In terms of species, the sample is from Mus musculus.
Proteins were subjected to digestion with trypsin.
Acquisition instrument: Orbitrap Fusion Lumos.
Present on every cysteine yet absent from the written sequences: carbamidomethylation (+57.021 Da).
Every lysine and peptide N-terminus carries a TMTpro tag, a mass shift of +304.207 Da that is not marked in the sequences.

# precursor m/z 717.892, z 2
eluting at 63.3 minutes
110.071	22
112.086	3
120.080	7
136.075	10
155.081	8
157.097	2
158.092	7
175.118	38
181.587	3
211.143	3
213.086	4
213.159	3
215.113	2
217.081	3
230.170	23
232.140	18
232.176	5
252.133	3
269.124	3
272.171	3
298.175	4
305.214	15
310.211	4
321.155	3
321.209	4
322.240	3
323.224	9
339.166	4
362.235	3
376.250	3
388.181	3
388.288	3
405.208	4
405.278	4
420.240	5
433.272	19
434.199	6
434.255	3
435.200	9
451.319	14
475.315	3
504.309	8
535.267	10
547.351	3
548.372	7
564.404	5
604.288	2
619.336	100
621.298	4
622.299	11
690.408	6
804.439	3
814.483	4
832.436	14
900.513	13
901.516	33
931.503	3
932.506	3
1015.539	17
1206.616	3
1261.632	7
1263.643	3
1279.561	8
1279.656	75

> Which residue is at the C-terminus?
Arginine, written R.

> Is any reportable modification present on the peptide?
No modifications to list.

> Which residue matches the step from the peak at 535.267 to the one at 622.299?
The gap equals 87.032 and corresponds to serine (S), which has a residue mass of 87.032.

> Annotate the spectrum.
y1 (175.118), y9 (1015.539), whole tag (305.214), b5 (832.436), y8 (900.513), b3 (622.299), b2 (535.267), y1-NH3 (158.092), b1 (420.240), y3 (405.208), immonium R-NH3 (112.086), y3-NH3 (388.181), a5 (804.439), b6 (931.503), b3-H2O (604.288)

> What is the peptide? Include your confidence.
DDSPLVVTER
Confidence: 0.99

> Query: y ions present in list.
y1, y3, y8 and y9.

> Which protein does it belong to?
Leucine-rich repeats and immunoglobulin-like domains protein 3 (Lrig3, Q6P1C6), residues 733 to 742.

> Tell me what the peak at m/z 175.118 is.
m/z 175.118 represents y1, namely the last residue (R), charge 1+.